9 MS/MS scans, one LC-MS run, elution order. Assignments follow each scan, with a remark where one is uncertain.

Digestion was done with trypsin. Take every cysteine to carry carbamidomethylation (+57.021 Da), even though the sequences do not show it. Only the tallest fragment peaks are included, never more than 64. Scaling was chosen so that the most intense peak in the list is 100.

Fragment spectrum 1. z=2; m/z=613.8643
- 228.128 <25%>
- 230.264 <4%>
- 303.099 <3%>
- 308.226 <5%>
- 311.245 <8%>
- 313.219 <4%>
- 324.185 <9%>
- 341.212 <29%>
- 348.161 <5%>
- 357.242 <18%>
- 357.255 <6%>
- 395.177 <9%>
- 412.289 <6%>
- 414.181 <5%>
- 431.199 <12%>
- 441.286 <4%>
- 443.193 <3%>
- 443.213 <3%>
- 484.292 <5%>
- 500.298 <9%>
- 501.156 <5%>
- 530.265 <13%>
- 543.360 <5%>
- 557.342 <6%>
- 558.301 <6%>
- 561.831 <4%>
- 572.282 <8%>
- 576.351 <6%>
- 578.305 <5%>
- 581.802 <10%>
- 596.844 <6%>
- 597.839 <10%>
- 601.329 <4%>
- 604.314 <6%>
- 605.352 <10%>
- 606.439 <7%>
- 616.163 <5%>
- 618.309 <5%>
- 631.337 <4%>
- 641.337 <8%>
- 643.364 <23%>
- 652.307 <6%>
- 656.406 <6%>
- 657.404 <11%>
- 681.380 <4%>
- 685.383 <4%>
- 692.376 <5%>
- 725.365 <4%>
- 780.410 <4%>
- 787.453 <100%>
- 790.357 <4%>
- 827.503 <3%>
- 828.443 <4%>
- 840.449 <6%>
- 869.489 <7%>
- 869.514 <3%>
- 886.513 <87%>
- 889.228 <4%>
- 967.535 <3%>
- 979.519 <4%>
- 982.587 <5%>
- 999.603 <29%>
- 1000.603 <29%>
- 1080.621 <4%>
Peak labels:
357.255 → y3 +PIK
656.406 → y6 +NGK
787.453 → y7 +M
886.513 → y8 +V
999.603 → y9 +I
500.298 → y9^2
341.212 → b3 +NII
685.383 → b6 +VMN
967.535 → b9 +GKP
1080.621 → b10 +I
869.489 → y8-NH3
982.587 → y9-NH3
324.185 → b3-NH3
725.365 → b7-NH3
313.219 → a3
605.352 → p-NH3^2
1000.603 → y9+i
Sequence: NIIVMNGKPIK
Estimated probability: 99%
Monoisotopic mass: 1225.7217 Da; Precursor error: -6.2 ppm; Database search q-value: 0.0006

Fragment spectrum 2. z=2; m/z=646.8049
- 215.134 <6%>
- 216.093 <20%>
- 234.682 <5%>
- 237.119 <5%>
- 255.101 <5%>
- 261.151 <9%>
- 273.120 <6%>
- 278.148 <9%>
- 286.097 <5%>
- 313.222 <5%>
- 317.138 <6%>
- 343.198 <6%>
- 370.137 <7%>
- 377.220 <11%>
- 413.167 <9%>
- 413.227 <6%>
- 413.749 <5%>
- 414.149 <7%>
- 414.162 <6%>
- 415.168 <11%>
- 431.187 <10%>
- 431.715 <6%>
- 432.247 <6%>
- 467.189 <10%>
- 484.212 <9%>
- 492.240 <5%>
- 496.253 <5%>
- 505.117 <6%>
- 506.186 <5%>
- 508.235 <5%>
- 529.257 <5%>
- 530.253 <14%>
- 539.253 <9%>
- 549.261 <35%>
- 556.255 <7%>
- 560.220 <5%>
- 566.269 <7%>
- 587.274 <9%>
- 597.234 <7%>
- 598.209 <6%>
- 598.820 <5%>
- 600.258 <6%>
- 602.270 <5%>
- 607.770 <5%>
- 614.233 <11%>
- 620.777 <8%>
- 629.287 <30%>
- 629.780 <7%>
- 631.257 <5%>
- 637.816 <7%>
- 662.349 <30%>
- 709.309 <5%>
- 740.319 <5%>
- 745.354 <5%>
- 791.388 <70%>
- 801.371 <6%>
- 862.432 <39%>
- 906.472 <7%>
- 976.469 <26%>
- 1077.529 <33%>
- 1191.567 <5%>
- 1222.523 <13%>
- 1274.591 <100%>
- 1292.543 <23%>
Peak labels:
278.148 → y2 +MK
377.220 → y3 +V
492.240 → y4 +D
549.261 → y5 +G
662.349 → y6 +I
791.388 → y7 +E
862.432 → y8 +A
431.715 → y8^2
976.469 → y9 +N
1077.529 → y10 +T
539.253 → y10^2
1191.567 → y11 +N
216.093 → b2 +TN
317.138 → b3 +T
431.187 → b4 +N
631.257 → b6 +AE
801.371 → b8 +IG
530.253 → y10-H2O^2
587.274 → y11-H2O^2
413.167 → b4-H2O
414.162 → b4-NH3
484.212 → b5-H2O
614.233 → b6-NH3
637.816 → p-H2O^2
Sequence: TNTNAEIGDVMK
Estimated probability: 99%
Monoisotopic mass: 1291.6078 Da; Precursor error: -9.7 ppm; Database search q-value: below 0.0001

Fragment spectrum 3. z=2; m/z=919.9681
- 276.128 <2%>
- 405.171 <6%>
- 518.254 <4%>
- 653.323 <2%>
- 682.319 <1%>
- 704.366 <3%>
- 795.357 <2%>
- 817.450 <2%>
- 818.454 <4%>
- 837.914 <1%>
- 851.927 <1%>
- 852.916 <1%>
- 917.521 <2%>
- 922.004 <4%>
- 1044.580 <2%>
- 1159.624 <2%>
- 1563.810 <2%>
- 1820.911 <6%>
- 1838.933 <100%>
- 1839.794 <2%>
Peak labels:
704.366 → y6
817.450 → y7 +I
1044.580 → y10 +GAV
1563.810 → y14
405.171 → b3 +FQE
518.254 → b4 +L
795.357 → b6 +YN
837.914 → y15-NH3^2
1838.933 → p
Sequence: FQELYNGAVINTGEKR
Estimated probability: 90%
Monoisotopic mass: 1837.9323 Da; Precursor error: -5.8 ppm; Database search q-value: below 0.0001

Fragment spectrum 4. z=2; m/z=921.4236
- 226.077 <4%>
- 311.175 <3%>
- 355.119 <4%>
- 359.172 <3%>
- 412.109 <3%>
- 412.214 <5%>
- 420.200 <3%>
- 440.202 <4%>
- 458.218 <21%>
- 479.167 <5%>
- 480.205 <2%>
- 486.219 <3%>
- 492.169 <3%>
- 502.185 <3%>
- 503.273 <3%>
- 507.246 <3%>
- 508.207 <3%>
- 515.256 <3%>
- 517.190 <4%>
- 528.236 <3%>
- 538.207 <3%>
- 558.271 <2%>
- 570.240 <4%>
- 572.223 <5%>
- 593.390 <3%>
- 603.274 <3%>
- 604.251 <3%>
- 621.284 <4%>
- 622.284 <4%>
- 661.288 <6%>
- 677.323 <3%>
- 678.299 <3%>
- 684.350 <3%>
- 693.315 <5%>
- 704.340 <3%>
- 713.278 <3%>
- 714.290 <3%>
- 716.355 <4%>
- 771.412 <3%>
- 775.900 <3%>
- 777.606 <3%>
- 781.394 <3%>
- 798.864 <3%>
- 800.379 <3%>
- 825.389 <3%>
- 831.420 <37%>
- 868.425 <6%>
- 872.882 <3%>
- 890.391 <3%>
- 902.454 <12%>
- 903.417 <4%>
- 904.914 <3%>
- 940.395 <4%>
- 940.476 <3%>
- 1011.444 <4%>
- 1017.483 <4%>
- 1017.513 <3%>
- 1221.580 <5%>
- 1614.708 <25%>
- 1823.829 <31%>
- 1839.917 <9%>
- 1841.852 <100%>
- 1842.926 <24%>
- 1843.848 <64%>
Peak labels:
503.273 → y4
831.420 → y8
902.454 → y9 +A
1017.483 → y10 +D
1221.580 → y12 +GF
1614.708 → y15 +TEY
458.218 → b4
621.284 → b5 +Y
678.299 → b6 +G
825.389 → b7 +F
940.395 → b8 +D
1011.444 → b9 +A
716.355 → y7-H2O
798.864 → y15-H2O^2
311.175 → b3-H2O
603.274 → b5-H2O
604.251 → b5-NH3
661.288 → b6-NH3
1841.852 → p
Sequence: LNTEYGFDAPGSSENLK
Estimated probability: 99%
Monoisotopic mass: 1840.8479 Da; Precursor error: -8.3 ppm; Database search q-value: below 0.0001

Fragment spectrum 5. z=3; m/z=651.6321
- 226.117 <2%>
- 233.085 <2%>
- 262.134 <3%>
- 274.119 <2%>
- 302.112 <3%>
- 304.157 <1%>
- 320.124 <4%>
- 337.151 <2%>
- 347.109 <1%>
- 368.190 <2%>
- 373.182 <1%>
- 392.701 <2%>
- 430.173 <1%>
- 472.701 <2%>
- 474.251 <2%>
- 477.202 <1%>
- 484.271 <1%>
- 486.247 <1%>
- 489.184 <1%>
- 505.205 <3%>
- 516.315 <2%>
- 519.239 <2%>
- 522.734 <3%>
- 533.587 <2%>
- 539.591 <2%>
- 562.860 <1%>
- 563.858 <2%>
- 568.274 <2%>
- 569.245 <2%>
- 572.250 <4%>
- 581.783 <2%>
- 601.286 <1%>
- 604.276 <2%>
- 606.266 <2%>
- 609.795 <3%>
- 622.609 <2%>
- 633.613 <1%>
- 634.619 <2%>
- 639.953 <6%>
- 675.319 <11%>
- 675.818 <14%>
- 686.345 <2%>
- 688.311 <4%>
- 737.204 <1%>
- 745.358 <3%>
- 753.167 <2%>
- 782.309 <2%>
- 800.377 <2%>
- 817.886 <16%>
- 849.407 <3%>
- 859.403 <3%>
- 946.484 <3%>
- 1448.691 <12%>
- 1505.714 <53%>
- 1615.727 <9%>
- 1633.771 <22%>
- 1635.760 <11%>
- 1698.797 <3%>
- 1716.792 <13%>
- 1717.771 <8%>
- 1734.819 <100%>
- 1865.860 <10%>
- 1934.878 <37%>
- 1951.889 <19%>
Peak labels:
262.134 → y2 +DK
946.484 → y7
609.795 → y10^2 +GNT
675.319 → y11^2 +M
1448.691 → y12 +V
1505.714 → y13 +G
1633.771 → y14 +Q
1734.819 → y15 +T
1865.860 → y16 +M
320.124 → b3 +SMT
505.205 → b5 +QG
604.276 → b6 +V
601.286 → y10-NH3^2
1716.792 → y15-H2O
1717.771 → y15-NH3
859.403 → y15-NH3^2
302.112 → b3-H2O
430.173 → b4-H2O
675.818 → y11^2+i
Sequence: SMTQGVMGNTPWCKLDK
Estimated probability: 99%
Monoisotopic mass: 1951.8954 Da; Precursor error: -10.7 ppm; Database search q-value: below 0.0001

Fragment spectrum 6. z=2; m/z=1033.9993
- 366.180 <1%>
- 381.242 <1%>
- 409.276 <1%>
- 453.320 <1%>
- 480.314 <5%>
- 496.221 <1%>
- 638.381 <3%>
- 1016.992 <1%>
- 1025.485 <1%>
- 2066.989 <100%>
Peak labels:
496.221 → y4
409.276 → b4
480.314 → b5 +A
638.381 → b7 +GT
1025.485 → p-NH3^2
2066.989 → p
Sequence: VPVIAGTGSNCTETAIMMSK
Estimated probability: 60%

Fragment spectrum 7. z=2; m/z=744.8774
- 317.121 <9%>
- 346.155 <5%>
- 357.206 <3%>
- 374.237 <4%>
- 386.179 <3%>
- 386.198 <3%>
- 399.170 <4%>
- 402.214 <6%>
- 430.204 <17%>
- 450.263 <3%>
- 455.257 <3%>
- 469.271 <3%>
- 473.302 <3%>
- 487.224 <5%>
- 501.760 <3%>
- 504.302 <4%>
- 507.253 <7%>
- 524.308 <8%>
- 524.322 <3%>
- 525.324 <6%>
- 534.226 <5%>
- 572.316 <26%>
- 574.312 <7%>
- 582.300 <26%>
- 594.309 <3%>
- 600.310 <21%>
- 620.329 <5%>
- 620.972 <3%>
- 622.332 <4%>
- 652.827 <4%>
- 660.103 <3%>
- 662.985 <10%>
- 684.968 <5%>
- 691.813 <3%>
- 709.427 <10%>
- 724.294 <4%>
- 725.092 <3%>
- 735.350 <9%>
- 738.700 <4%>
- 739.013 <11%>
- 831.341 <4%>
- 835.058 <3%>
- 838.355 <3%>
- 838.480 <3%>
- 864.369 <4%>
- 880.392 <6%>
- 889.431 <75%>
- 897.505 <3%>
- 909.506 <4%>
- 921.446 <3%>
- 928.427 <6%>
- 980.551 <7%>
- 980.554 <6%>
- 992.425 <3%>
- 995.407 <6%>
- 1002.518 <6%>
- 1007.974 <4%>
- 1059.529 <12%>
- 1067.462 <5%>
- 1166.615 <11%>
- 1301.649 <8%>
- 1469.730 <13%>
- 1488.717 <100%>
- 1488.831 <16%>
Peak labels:
507.253 → y5
620.329 → y6 +L
735.350 → y7 +D
889.431 → y9 +PG
1002.518 → y10 +L
501.760 → y10^2
1059.529 → y11 +G
622.332 → y13^2 +AL
317.121 → b4
430.204 → b5 +L
487.224 → b6 +G
600.310 → b7 +L
402.214 → y4-H2O
582.300 → b7-H2O
572.316 → a7
Sequence: GMGALGLPGDLSSASR
Estimated probability: 90%
Monoisotopic mass: 1487.7402 Da; Precursor error: +0.0 ppm; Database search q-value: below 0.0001

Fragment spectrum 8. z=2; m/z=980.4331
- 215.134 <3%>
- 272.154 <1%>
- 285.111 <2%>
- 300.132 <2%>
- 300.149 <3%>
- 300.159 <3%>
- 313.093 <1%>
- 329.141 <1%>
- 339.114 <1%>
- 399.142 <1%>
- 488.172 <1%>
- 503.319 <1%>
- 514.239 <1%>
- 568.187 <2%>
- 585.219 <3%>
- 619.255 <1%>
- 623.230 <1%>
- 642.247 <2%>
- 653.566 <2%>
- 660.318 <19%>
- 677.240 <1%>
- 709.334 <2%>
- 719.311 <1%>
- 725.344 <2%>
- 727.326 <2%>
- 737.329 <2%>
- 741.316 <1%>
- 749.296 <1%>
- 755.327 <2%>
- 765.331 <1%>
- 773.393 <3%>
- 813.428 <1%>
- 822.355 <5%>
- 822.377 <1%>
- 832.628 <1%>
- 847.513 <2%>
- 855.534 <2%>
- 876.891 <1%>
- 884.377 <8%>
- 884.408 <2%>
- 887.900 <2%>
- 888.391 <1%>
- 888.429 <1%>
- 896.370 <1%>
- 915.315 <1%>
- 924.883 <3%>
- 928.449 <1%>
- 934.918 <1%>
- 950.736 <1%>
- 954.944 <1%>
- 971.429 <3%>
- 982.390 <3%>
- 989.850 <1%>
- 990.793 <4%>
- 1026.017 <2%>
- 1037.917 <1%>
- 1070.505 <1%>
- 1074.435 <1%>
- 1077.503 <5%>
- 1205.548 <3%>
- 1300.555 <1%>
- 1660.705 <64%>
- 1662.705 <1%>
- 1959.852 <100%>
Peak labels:
660.318 → y6
773.393 → y7 +I
888.429 → y8 +D
1205.548 → y11 +EGM
1660.705 → y15
300.159 → b3 +GEI
755.327 → b7
884.377 → b8 +E
1300.555 → b12
822.355 → y15-NH3^2
737.329 → b7-H2O
971.429 → p-H2O^2
1959.852 → p
642.247 → int PDGWEG
Sequence: GEIPDGWEGMDIGPETEK
Estimated probability: 90%
Monoisotopic mass: 1958.8568 Da; Precursor error: -2.6 ppm; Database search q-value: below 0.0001

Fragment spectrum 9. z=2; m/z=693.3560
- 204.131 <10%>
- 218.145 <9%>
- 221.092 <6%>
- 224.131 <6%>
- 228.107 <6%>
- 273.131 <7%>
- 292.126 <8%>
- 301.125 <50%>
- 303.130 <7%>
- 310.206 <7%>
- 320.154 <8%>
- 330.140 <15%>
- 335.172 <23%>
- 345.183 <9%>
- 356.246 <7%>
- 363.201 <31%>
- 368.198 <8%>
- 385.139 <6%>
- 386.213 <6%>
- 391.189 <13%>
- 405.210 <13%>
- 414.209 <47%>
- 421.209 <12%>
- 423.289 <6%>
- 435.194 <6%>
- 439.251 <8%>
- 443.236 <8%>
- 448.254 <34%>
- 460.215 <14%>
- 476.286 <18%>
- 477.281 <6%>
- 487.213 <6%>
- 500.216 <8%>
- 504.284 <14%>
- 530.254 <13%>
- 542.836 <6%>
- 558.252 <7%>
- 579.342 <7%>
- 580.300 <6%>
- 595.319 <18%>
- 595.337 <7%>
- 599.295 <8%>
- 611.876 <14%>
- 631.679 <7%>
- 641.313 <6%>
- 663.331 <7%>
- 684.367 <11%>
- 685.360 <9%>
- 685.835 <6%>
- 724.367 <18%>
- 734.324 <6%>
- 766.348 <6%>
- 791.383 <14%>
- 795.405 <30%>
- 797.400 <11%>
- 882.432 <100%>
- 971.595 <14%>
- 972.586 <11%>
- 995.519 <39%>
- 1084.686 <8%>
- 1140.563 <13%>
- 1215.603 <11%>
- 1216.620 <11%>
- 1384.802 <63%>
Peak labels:
204.131 → y2 +GK
335.172 → y3 +M
448.254 → y4 +L
595.319 → y5 +F
724.367 → y6 +E
795.405 → y7 +A
882.432 → y8 +S
995.519 → y9 +L
1215.603 → y11 +GY
391.189 → b4
504.284 → b5 +L
791.383 → b8 +SAE
1140.563 → y10-H2O
599.295 → y11-H2O^2
363.201 → a4
476.286 → a5
Sequence: AVGYLSAEFLMGK
Estimated probability: 99%
Monoisotopic mass: 1384.7061 Da; Precursor error: -6.2 ppm; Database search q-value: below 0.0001